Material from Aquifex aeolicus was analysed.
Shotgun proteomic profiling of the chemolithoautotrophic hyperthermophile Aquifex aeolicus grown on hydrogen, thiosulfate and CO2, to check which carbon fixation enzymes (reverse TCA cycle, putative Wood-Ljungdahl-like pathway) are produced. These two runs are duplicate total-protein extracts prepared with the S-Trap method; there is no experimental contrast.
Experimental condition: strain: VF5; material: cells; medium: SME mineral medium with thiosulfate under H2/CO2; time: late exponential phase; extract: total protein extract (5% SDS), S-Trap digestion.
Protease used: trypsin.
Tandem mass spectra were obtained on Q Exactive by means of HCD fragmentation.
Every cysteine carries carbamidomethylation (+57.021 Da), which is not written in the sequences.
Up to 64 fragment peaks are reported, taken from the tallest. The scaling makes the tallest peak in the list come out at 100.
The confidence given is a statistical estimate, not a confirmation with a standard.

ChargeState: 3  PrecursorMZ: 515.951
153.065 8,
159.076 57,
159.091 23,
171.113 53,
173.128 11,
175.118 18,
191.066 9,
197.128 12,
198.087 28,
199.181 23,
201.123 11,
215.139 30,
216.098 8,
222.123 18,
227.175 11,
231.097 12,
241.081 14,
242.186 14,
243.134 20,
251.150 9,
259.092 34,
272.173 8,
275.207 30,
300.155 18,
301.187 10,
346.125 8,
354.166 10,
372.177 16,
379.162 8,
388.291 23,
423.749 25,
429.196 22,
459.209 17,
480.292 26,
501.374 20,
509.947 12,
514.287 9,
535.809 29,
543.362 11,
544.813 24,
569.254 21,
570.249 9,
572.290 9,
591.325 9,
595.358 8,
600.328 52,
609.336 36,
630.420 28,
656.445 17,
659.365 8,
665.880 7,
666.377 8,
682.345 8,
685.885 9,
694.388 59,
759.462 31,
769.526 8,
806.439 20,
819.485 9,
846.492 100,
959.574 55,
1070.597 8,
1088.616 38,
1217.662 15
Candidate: GTGLEELSEEILKK
P(correct): 99%
Other contenders: nothing close
PTMs: none
Formula: C67H116N16O25
Intensity explained: 81%
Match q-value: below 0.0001
Protein: tRNA modification GTPase MnmE (mnmE, O67030)
Order taken from the database: G1-T2
Peak labels: 159.076 b2 | 171.113 internal GL | 173.128 internal LS-CO | 198.087 b3-H2O | 199.181 internal IL-CO | 201.123 internal LS | 215.139 internal LE-CO | 216.098 b3 | 227.175 internal IL | 231.097 internal EE-CO | 241.081 internal EE-H2O | 242.186 internal LK | 243.134 internal LE | 259.092 internal EE | 275.207 y2 | 300.155 internal GLE | 346.125 internal SEE | 354.166 internal LEE-H2O | 372.177 internal LEE | 388.291 y3 | 423.749 y7^2 | 429.196 internal GLEE | 459.209 internal EELS | 480.292 y8^2 | 501.374 y4 | 509.947 precursor-H2O^3 | 535.809 y9-H2O^2 | 544.813 y9^2 | 569.254 b6-H2O | 600.328 y10-H2O^2 | 609.336 y10^2 | 630.420 y5 | 665.880 y11^2 | 666.377 y11^2 isotope | 682.345 b7-H2O | 694.388 y12^2 | 759.462 y6 | 846.492 y7 | 959.574 y8 | 1070.597 y9-H2O | 1088.616 y9 | 1217.662 y10